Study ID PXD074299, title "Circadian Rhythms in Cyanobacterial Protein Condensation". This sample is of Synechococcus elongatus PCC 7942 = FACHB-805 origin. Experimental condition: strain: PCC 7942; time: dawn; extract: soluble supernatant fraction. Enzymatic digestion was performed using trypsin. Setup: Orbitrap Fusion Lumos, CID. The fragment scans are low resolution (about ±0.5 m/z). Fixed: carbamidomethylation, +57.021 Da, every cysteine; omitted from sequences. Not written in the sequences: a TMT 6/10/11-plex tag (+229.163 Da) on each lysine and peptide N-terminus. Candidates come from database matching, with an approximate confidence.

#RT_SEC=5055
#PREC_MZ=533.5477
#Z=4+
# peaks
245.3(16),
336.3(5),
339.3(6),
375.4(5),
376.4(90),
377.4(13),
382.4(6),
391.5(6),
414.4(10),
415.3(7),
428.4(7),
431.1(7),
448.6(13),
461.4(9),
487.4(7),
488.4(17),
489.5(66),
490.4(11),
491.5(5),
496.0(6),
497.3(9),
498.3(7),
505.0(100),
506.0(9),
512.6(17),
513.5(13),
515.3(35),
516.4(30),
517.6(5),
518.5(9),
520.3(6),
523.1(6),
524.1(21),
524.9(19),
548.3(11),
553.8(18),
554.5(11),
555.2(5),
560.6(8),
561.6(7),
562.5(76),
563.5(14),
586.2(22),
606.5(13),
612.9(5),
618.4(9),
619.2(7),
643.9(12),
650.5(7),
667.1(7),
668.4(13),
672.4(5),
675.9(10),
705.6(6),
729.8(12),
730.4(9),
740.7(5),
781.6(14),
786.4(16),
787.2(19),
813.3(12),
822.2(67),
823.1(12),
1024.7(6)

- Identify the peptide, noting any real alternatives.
  YTSSLDQVYGDLALK
Match confidence: 99%

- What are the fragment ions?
  245.3: y2++, 376.4: y1, 377.4: y1 iso1, 489.5: y2, 490.4: y2 iso1, 505.0: y7++, 554.5: y8++, 560.6: y3, 562.5: b8++, 618.4: y9++, 643.9: b9++, 650.5: b4-H2O, 668.4: b4, 672.4: b10++, 675.9: y10++, 729.8: b11++, 781.6: b5, 786.4: b12++, 813.3: b13-H2O++, 822.2: b13++, 1024.7: b7

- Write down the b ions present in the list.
  b4, b5, b7, b8, b9, b10, b11, b12 and b13.

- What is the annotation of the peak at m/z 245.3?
  m/z 245.3 is y2++: the last 2 residues (LK), charge 2+.

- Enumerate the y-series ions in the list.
  y1, y2, y3, y7, y8, y9 and y10.